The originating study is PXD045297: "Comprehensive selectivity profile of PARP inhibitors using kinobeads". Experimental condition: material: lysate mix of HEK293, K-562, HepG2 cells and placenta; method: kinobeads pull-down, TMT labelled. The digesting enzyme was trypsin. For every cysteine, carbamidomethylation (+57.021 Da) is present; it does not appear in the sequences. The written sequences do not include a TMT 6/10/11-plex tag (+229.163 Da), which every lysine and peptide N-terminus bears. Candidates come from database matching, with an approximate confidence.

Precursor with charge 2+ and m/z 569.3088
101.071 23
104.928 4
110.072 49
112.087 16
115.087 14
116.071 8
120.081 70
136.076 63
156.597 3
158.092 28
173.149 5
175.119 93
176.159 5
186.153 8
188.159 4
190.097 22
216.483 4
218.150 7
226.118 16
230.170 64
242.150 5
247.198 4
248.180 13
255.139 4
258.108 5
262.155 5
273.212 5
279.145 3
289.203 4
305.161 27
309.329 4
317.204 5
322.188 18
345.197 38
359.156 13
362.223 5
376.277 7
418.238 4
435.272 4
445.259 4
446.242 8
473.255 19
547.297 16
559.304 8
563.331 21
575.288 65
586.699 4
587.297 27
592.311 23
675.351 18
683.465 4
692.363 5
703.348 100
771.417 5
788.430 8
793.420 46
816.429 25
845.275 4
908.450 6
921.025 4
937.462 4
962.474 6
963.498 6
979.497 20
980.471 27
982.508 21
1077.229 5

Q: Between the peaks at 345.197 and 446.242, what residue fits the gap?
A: Observed 101.045, residue mass 101.048, matched to threonine (T).

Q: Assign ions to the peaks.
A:
y1 +R: 175.119
y2 +F: 322.188
y3 +I: 435.272
y4 +Q: 563.331
y6 +TE: 793.420
b1 +D: 345.197
b2 +T: 446.242
b3 +E: 575.288
b4 +Q: 703.348
b5 +I: 816.429
b6 +F: 963.498
y1-NH3: 158.092
y2-NH3: 305.161
y5-NH3: 675.351
a1: 317.204
a3: 547.297
a5: 788.430
internal-QI: 242.150
internal-EQ: 258.108
internal-TEQ: 359.156
Q immonium: 101.071
R-NH3 immonium: 112.087
F immonium: 120.081
tag ion: 230.170

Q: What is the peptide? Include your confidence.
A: DTEQIFR, secure

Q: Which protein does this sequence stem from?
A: Protein kinase C theta type (PRKCQ, Q04759), residues 306 to 312.

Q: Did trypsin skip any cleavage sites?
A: It has none.

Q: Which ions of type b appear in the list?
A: b1, b2, b3, b4, b5 and b6.

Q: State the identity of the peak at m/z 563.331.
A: The annotation at m/z 563.331 is y4, which stands for the last 4 residues (QIFR), charge 1+.